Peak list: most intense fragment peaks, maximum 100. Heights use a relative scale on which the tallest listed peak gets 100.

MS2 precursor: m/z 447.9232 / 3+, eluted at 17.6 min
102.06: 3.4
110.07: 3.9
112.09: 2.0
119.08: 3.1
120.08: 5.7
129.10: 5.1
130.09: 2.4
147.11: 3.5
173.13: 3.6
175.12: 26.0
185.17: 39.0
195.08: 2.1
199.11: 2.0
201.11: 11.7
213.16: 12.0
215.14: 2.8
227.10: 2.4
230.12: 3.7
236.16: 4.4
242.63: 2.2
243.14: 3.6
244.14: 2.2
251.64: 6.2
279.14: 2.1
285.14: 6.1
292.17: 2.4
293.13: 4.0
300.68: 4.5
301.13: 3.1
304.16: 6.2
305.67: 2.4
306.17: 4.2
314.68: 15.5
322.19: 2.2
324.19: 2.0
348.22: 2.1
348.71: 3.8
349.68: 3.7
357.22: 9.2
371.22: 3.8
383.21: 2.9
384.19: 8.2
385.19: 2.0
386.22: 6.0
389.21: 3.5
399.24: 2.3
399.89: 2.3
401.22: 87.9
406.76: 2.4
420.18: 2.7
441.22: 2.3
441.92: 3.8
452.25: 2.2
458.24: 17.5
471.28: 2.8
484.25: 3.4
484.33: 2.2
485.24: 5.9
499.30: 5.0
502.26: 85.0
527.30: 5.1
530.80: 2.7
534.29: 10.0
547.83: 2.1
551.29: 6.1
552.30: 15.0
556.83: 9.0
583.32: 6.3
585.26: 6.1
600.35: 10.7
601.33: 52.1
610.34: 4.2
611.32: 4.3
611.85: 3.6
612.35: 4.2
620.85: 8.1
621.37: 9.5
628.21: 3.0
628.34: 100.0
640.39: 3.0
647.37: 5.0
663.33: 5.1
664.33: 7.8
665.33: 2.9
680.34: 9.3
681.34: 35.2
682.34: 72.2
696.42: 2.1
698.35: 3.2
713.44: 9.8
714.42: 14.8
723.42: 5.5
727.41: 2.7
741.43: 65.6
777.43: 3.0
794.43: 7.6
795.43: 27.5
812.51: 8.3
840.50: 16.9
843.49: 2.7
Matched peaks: 175.12 = y1 +R | 304.16 = y2 +E | 401.22 = y3 +P | 201.11 = y3(2+) | 502.26 = y4 +T | 251.64 = y4(2+) | 601.33 = y5 +V | 714.42 = y6 +I | 556.83 = y9(2+) +RLE | 620.85 = y10(2+) +Q | 230.12 = b2 +TQ | 386.22 = b3 +R | 499.30 = b4 +L | 628.34 = b5 +E | 314.68 = b5(2+) | 741.43 = b6 +I | 371.22 = b6(2+) | 840.50 = b7 +V | 471.28 = b8(2+) +T | 383.21 = y3-18 | 384.19 = y3-17 | 484.25 = y4-18 | 485.24 = y4-17 | 242.63 = y4-18(2+) | 583.32 = y5-18 | 292.17 = y5-18(2+) | 696.42 = y6-18 | 348.71 = y6-18(2+) | 547.83 = y9-18(2+) | 611.85 = y10-18(2+) | 612.35 = y10-17(2+) | 610.34 = b5-18 | 611.32 = b5-17 | 305.67 = b5-18(2+) | 306.17 = b5-17(2+) | 723.42 = b6-18 | 600.35 = a5 | 713.44 = a6 | 812.51 = a7 | 441.92 = p-18(3+) | 185.17 = int IV-28 | 199.11 = int TP | 213.16 = int IV | 215.14 = int LE-28 | 227.10 = int PE | 243.14 = int LE | 399.24 = int RLE | 527.30 = int QRLE | 102.06 = immonium E | 112.09 = immonium R-17
Top candidate: TQRLEIVTPER
Confidence in the match: 99%
Alternatives: -
Explained intensity: 67%
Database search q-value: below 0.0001
Neutral mass: 1340.748 Da

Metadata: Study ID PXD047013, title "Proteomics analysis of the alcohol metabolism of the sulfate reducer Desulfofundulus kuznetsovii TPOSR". Origin (species): Desulfofundulus sp. TPOSR. Sample details: strain: TPOSR (DSM 110707); genome: GCF_011393055.1; material: cells; treatment: lactate (20 mM) as electron donor; time: mid-exponential phase. The proteins underwent trypsin digestion. Run on Orbitrap Exploris 480, fragmented with HCD.